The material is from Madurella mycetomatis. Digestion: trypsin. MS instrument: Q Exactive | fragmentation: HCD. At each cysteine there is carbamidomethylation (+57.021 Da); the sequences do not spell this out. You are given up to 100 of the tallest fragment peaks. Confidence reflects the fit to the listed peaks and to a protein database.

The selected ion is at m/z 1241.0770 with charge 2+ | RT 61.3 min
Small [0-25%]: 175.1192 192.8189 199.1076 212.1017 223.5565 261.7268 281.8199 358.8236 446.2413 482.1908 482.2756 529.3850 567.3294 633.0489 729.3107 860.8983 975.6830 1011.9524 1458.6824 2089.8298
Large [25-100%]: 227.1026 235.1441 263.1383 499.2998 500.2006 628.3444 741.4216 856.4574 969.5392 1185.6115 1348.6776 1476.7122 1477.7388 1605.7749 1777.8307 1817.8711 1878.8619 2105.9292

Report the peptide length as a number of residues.
23 amino acid residues.

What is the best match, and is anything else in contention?
VYNPETGDEGAYSELDIEGPGLR, 99%

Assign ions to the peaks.
175.1192 -> y1 | 199.1076 -> PE-28 internal | 212.1017 -> NP internal | 227.1026 -> PE internal | 235.1441 -> a2 | 263.1383 -> b2 | 482.2756 -> y5-17 | 499.2998 -> y5 | 500.2006 -> PETGD internal | 628.3444 -> y6 | 741.4216 -> y7 | 856.4574 -> y8 | 860.8983 -> y16(2+) | 969.5392 -> y9 | 1185.6115 -> y11 | 1348.6776 -> y12 | 1476.7122 -> y14 | 1605.7749 -> y15 | 1777.8307 -> y17 | 1878.8619 -> y18

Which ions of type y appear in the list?
y1, y5, y6, y7, y8, y9, y11, y12, y14, y15, y16, y17 and y18.

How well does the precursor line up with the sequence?
Computed m/z 1241.0744, giving +2.1 ppm error.

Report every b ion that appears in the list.
b2.

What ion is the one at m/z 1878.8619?
m/z 1878.8619: y18, the last 18 residues (TGDEGAYSELDIEGPGLR), charge 1+.